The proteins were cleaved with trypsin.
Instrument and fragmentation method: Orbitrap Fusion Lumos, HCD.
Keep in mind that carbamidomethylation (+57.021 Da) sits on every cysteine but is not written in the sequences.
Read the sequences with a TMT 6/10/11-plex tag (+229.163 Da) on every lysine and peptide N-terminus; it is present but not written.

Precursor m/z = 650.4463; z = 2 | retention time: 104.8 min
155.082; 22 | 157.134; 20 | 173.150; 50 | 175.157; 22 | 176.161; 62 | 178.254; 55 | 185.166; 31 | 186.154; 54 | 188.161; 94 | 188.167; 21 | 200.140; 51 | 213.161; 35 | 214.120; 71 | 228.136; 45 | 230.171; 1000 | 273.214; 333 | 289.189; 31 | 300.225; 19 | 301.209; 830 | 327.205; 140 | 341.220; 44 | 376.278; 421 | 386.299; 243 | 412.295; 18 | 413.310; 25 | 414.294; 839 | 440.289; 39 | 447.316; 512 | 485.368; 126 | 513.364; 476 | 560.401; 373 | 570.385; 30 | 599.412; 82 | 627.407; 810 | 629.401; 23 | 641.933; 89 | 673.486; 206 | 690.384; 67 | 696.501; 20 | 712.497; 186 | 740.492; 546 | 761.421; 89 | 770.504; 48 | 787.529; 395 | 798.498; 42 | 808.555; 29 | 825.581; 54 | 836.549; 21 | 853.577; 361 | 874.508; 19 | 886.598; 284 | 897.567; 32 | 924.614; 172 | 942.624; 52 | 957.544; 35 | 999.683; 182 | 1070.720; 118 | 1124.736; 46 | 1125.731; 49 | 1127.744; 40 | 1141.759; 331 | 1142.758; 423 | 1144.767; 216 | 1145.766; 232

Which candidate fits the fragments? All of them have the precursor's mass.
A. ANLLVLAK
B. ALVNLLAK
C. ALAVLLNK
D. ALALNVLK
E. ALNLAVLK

Pick B, ALVNLLAK. The matched b and y ions number 8 for A, 14 for B, 6 for C, 6 for D and 6 for E.

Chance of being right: 99%
Ion assignments:
185.166 → internal-LV-28
200.140 → internal-NL-28
213.161 → internal-LV
214.120 → internal-VN
228.136 → internal-NL
230.171 → tag ion
273.214 → a(1)
301.209 → b(1)
327.205 → internal-LVN
341.220 → internal-NLL
376.278 → y(1)
386.299 → a(2)
414.294 → b(2)
440.289 → internal-LVNL
447.316 → y(2)
485.368 → a(3)
513.364 → b(3)
560.401 → y(3)
599.412 → a(4)
627.407 → b(4)
641.933 → precursor-17^2
673.486 → y(4)
712.497 → a(5)
740.492 → b(5)
770.504 → y(5)-17
787.529 → y(5)
825.581 → a(6)
836.549 → b(6)-17
853.577 → b(6)
886.598 → y(6)
924.614 → b(7)
999.683 → y(7)